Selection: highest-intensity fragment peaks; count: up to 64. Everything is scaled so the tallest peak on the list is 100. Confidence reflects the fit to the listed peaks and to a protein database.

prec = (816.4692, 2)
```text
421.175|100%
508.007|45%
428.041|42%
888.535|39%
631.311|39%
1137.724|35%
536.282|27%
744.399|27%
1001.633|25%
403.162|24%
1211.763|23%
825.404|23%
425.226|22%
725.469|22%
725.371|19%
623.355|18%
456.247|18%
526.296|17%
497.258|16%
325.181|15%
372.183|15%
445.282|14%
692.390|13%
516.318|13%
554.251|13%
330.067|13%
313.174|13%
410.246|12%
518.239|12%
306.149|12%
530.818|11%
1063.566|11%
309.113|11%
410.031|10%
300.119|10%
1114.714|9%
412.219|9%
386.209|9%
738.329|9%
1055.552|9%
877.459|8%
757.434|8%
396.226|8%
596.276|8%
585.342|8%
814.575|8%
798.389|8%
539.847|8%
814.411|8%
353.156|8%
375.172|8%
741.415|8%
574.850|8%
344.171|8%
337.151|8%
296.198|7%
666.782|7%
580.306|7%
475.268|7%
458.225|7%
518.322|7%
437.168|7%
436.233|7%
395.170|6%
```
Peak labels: 300.119 internal SDP; 306.149 b3; 403.162 b4-H2O; 421.175 b4; 518.239 b5; 631.311 b6; 725.469 y7; 744.399 b7; 888.535 y8; 1001.633 y9; 1063.566 b9; 1114.714 y10; 1211.763 y11
Proposed peptide: FASDPILYRPVAVAL
Est. probability: 99%
Could also be: none found
Elemental formula: C78H122N18O20; Calculated mass: 1630.9083 Da; Precursor error: +9.5 ppm; Share of listed intensity explained: 35%; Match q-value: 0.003; Organism: Camelus dromedarius; Neutral mass: 1630.924 Da; Order not shown by the fragments: F1-S3, P10-L15

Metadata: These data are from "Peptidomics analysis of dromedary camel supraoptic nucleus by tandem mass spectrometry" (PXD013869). Organism: Camelus dromedarius. Seasonal peptidomics of the dromedary camel supraoptic nucleus, part of a study linking hypothalamo-neurohypophyseal system adaptation to summer dehydration. Tissue extracts from summer (n=3) and winter (n=4) animals were pooled by season, fractionated by HPLC, and peptide-containing fractions were characterized by LC-MS/MS for qualitative comparison. Experimental condition: run type: fraction series; material: supraoptic nucleus; setting: winter; extract: aqueous 2,5-dihydroxybenzoic acid extract, C18 HPLC fraction. Digestion protocol: none (no protease). The mass spectrometer used for acquisition was impact HD.